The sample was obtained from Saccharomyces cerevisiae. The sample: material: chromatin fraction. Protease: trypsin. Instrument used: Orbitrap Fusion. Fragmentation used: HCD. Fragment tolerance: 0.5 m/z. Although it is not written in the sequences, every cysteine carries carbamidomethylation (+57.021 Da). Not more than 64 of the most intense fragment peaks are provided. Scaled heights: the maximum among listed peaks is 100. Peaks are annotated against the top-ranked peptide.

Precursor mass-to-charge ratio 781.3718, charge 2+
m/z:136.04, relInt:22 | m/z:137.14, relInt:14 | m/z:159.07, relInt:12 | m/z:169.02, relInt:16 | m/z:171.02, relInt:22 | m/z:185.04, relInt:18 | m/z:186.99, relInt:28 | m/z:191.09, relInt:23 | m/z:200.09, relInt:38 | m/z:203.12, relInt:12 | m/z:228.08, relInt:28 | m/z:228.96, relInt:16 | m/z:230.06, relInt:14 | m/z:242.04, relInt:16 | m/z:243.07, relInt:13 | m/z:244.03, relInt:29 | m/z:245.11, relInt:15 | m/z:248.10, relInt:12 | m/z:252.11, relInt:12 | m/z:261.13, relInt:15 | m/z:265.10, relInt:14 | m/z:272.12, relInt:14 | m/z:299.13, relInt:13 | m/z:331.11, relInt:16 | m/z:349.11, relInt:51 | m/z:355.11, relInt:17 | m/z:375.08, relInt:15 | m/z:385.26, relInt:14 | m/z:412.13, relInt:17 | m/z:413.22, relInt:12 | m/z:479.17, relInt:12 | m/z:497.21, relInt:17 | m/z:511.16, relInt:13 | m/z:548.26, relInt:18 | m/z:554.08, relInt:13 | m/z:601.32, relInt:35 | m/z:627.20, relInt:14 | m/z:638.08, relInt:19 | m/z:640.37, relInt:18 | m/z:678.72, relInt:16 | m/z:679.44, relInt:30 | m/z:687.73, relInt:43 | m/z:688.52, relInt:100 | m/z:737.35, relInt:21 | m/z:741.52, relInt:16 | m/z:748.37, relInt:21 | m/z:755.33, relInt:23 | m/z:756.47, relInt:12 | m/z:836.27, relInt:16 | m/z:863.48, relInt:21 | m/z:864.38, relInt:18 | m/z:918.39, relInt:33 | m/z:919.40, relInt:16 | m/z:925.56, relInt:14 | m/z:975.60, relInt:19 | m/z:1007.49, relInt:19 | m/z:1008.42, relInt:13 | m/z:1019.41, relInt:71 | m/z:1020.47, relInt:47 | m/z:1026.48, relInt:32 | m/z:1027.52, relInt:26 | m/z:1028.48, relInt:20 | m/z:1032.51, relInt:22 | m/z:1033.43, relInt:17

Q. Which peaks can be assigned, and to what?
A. y(1) +R(+10) = 185.04, y(2) +N = 299.13, y(4) +LV = 511.16, y(5) +E = 640.37, y(6) +D = 755.33, y(7) +Y = 918.39, y(8) +T = 1019.41, y(12)++ = 688.52, b(2) +EG = 186.99, b(3) +G = 244.03, y(6)-H2O = 737.35, y(12)-H2O++ = 679.44, b(2)-H2O = 169.02, b(4)-H2O = 355.11, b(5)-H2O = 412.13, a(2) = 159.07, Imm-Y = 136.04, y(6) isotope = 756.47, y(7) isotope = 919.40, y(8) isotope = 1020.47

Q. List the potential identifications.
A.
- EGGEGITYDELVNR(+10) - 0.99

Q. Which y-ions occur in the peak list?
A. y1, y2, y4, y5, y6, y7, y8 and y12.

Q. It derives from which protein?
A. Transcription elongation factor SPT5 (SPT5, P27692), residues 851 to 864.

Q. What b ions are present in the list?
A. b2 and b3.

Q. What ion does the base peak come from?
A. The peak at m/z 688.52 belongs to y(12)++, i.e. the last 12 residues (GEGITYDELVNR), charge 2+.